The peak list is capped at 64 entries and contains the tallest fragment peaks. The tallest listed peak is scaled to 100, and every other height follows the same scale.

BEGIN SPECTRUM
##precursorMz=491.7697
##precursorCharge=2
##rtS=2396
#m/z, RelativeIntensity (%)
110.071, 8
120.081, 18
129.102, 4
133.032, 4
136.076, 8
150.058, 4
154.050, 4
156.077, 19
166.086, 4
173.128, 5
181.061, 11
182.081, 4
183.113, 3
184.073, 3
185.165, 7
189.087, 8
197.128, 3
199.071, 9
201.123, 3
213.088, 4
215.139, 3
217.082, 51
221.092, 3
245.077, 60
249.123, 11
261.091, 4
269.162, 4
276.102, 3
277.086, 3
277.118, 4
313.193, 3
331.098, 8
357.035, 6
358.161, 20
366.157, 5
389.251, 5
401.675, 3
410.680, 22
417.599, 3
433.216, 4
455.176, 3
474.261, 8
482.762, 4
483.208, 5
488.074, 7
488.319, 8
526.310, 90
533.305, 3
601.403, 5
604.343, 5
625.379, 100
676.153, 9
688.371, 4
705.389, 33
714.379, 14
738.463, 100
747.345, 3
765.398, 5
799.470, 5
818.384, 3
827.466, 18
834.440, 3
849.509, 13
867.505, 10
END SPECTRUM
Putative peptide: DELVTRIH [0.99]
Precursor error: +0.5 ppm; Intensity explained: 63%; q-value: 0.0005; Species: Homo sapiens; Precursor neutral mass: 981.525 Da; Stretches of unproven order: T5-R6
Fragment matches:
H immonium: 110.07
y1: 156.08
int(VT-CO): 173.13
int(VT-H2O): 183.11
int(VT): 201.12
a2: 217.08
b2: 245.08
y2: 269.16
y5^2: 313.19
b3: 358.16
prec-H2O^2: 482.76
y4: 526.31
y5: 625.38
b6: 714.38
y6: 738.46
a7: 799.47
b7: 827.47
y7: 867.51

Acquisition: The specimen is from Homo sapiens. Sample preparation did not include digestion with a protease. Acquisition was done on Orbitrap Ascend.